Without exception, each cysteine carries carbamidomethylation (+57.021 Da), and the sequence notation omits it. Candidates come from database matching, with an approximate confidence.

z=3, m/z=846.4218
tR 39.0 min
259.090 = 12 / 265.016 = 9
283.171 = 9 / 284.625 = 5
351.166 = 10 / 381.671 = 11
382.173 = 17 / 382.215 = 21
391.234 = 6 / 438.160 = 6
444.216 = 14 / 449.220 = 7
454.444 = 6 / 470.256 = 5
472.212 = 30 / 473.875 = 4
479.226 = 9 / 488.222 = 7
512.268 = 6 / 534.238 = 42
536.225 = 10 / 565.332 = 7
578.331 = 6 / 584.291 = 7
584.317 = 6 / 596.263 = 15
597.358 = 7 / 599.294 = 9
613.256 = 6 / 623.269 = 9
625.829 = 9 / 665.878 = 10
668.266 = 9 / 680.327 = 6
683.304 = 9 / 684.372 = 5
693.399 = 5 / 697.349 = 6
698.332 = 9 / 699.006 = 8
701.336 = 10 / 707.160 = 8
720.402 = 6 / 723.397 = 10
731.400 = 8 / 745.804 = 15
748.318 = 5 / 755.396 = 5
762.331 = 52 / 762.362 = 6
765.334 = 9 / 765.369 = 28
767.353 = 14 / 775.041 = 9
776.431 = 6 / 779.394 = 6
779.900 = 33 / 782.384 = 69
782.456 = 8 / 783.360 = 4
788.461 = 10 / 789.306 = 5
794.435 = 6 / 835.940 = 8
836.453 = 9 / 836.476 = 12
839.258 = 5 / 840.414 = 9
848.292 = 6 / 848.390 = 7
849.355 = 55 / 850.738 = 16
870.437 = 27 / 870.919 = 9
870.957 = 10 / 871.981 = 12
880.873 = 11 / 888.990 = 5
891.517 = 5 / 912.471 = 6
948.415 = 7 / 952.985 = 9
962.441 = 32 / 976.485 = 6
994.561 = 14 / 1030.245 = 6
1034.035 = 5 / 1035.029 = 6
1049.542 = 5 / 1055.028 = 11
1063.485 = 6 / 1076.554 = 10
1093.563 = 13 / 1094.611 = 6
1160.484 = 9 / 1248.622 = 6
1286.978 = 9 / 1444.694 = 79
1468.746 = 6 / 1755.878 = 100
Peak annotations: y6++ = 381.671, b5+ = 472.212, y4+ = 534.238, int(PLTPGV) = 565.332, b7+ = 683.304, y6-CH4SO+ = 698.332, y6+ = 762.331, b8+ = 782.384, prec-H2O+++ = 840.414, y7+ = 849.355, y8+ = 962.441, y18-NH3++ = 976.485, y9+ = 1063.485, b11-NH3+ = 1076.554, b11+ = 1093.563, y13+ = 1444.694, y16+ = 1755.878
Best hit: AQSNAPNVPLTPGVQTISPMPM(+15.99)DR (prob. 90%)
Precursor mass error: +0.9 ppm | Bond coverage: 9 of 23 | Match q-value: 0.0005 | Order not fixed by the main ion series: A1-A5, P6-N7, P9-T11, P12-Q15, P19-M20, P21-R24

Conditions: The material is from Caulobacter vibrioides NA1000. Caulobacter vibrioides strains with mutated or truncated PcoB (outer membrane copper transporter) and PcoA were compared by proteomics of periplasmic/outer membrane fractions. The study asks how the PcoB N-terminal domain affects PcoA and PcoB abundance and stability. The sample: strain: NA1000; medium: PYE. Digestion of the proteins employed trypsin. The experiment used timsTOF Pro as its mass spectrometer.